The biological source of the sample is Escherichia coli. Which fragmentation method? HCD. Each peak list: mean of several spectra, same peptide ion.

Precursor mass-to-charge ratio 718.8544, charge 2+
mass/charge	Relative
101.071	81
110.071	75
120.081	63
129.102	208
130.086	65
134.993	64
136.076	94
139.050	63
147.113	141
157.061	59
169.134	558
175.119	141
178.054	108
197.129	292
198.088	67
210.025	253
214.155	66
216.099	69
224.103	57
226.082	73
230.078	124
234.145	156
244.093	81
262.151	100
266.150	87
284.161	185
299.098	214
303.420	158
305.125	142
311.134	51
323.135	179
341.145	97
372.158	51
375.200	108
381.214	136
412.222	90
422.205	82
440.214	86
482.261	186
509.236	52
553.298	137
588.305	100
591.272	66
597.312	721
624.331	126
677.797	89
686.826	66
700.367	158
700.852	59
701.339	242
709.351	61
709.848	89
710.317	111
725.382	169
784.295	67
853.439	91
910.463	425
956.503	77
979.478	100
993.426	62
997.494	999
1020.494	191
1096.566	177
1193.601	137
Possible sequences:
1. GGS[Acetyl]PVSGQTAATFSK, probability 0.99
Modified residues: acetylation on S3 | Formula: C61H97N17O23 | Monoisotopic mass: 1435.6943 Da | Share of listed intensity explained: 64% | Residues whose order the peaks leave open: G1-S3
Assignments: 101.071 (imm(Q)); 120.081 (imm(F)); 129.102 (y1-H2O); 130.086 (y1-NH3); 147.113 (y1); 169.134 (internal PV-CO); 197.129 (internal PV); 216.099 (a3); 226.082 (b3-H2O); 234.145 (y2); 244.093 (b3); 266.150 (internal PVS-H2O); 284.161 (internal PVS); 323.135 (b4-H2O); 341.145 (b4); 381.214 (y3); 412.222 (a5); 422.205 (b5-H2O); 440.214 (b5); 482.261 (y4); 509.236 (b6-H2O); 553.298 (y5); 588.305 (y12-H2O++); 597.312 (y12++); 624.331 (y6); 709.848 (precursor-H2O++); 725.382 (y7); 853.439 (y8); 910.463 (y9); 979.478 (y10-H2O); 997.494 (y10); 1096.566 (y11)